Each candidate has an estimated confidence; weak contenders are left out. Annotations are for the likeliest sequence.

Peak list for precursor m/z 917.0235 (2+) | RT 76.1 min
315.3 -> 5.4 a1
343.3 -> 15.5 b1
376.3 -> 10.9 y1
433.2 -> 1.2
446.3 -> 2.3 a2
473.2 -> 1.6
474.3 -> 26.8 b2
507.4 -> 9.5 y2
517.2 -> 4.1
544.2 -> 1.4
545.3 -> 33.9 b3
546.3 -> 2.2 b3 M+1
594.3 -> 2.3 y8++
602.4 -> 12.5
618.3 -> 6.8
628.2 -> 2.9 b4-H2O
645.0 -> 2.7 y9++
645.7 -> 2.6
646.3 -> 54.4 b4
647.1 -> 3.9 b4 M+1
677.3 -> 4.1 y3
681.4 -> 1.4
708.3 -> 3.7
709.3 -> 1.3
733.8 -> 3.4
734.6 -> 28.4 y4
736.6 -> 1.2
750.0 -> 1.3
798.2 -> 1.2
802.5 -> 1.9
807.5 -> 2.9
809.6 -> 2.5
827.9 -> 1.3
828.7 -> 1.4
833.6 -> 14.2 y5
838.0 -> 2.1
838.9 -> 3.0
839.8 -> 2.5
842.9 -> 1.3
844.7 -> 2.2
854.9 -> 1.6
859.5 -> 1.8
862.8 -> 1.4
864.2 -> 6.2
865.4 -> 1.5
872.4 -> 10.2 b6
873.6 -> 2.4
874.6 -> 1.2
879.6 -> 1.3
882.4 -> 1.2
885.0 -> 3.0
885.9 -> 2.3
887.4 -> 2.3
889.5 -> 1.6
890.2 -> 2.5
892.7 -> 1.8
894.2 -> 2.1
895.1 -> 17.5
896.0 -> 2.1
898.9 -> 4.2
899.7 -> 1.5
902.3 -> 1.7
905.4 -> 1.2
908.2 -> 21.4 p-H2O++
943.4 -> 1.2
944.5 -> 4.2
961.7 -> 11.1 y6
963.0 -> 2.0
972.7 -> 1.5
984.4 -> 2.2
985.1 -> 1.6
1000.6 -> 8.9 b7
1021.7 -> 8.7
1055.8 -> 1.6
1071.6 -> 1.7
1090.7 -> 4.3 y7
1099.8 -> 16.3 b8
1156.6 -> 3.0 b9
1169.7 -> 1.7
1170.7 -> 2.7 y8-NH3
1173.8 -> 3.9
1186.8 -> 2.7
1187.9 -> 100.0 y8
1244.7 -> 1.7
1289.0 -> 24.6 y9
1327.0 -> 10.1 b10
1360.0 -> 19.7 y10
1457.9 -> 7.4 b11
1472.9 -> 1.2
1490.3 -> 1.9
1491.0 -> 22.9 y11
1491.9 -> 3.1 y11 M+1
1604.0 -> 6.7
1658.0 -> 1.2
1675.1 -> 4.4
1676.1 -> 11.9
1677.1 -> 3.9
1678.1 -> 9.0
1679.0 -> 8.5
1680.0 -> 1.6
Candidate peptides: {"[TMT6plex]-IMATPEQVGK[Acetyl]MK[TMT6plex]": "99%"}
Modified residues: a TMT 6/10/11-plex tag on the N-terminus, acetylation on K10 and a TMT 6/10/11-plex tag on K12; Share of listed intensity explained: 69%; Cleavages seen: 11 of 11; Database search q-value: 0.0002; Measured neutral mass: 1832.032 Da; Residues the ladder does not order: none

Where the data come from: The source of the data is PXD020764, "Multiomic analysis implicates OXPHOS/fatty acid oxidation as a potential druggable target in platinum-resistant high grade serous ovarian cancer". Species: Homo sapiens. Recorded for this sample: material: cells; health: high grade serous ovarian cancer; extract: acetyl-lysine peptide enrichment (acetylome); multiplexed conditions: cell line pairs (platinum-sensitive and resistant), carboplatin 8 h, 24 h or vehicle, plus bridge channel. Digestion was done with trypsin. Setup: Orbitrap Fusion, CID. The fragment scans are low resolution (about ±0.5 m/z).